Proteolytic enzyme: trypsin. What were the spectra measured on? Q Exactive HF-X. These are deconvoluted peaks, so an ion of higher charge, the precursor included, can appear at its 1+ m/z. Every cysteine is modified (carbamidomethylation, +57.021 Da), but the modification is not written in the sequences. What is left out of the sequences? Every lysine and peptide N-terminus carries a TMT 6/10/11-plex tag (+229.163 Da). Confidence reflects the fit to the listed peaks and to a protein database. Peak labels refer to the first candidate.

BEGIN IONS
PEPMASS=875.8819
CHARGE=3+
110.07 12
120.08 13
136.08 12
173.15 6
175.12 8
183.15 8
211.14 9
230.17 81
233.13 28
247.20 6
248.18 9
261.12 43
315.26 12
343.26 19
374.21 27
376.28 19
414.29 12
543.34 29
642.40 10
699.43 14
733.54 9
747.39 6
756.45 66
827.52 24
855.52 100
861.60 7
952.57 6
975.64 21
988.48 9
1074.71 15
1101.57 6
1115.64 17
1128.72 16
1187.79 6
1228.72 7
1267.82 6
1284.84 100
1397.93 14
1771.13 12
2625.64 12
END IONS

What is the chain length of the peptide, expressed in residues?
It contains 18 residues.

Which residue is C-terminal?
Lysine (K).

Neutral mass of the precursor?
Multiplying (m/z − 1.00728) by 3 gives a neutral mass of 2624.624 Da.

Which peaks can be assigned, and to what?
| m/z | ion |
|---|---|
| 855.52 | b7 |
| 1284.84 | y7 |
| 230.17 | intact tag |
| 756.45 | b6 |
| 261.12 | int(PY) |
| 543.34 | b3 |
| 233.13 | int(PY-CO) |
| 374.21 | int(PYL) |
| 827.52 | a7 |
| 975.64 | y4 |
| 343.26 | b1 |
| 376.28 | y1 |
| 1115.64 | b9 |
| 1074.71 | y5 |
| 699.43 | b5 |
| 1397.93 | y8 |
| 414.29 | b2 |
| 2625.64 | precursor |
| 1771.13 | y11 |
| 315.26 | a1 |
| 136.08 | imm(Y) |
| 642.40 | b4 |
| 211.14 | int(LP) |
| 733.54 | y2 |
| 183.15 | int(LP-CO) |
| 861.60 | y3 |
| 1228.72 | b10 |
| 1187.79 | y6 |
| 952.57 | b8 |
| 1267.82 | y7-NH3 |

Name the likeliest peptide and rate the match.
IAEVGGVPYLLPLVNQKK
Assignment confidence: very strong
Runners-up: none in contention

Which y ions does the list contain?
y1, y2, y3, y4, y5, y6, y7, y8 and y11.